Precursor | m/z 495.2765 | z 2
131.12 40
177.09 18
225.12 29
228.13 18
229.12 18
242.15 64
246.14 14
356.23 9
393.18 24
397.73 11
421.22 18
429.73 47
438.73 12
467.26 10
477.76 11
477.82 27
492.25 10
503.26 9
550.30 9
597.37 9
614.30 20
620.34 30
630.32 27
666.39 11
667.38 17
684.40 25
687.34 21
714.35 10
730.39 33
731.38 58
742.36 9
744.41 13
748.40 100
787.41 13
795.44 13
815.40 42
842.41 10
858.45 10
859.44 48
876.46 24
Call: IQQKVM(+15.99)QV, probability 99%
Mods: oxidation on M6 | Formula: C42H76N12O13S | Calculated monoisotopic mass: 988.5376 Da | Precursor error: +0.9 ppm | Intensity explained: 55% | Organism: Homo sapiens | Measured neutral mass: 988.538 Da | Order taken from the database: Q7-V8
Peak labels:
131.12 40 none
177.09 18 none
225.12 29 b2-NH3
228.13 18 y2-H2O
229.12 18 y2-NH3
242.15 64 b2
246.14 14 y2
356.23 9 int QKV
393.18 24 y3
397.73 11 none
421.22 18 none
429.73 47 none
438.73 12 y7++
467.26 10 none
477.76 11 none
477.82 27 none
492.25 10 y4
503.26 9 int QKVM(+15.99)
550.30 9 none
597.37 9 b5
614.30 20 none
620.34 30 y5
630.32 27 none
666.39 11 none
667.38 17 none
684.40 25 y6-CH4SO
687.34 21 none
714.35 10 none
730.39 33 none
731.38 58 y6-NH3
742.36 9 none
744.41 13 b6
748.40 100 y6
787.41 13 none
795.44 13 none
815.40 42 none
842.41 10 none
858.45 10 none
859.44 48 y7-NH3
876.46 24 y7

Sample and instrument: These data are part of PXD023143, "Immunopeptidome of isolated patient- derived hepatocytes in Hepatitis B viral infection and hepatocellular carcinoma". The sample was sourced from Homo sapiens. Conditions of this sample: extract: HLA-I bound peptides (immunoprecipitation). Digestion enzyme: none used. Which instrument and fragmentation? Orbitrap Fusion Lumos and HCD.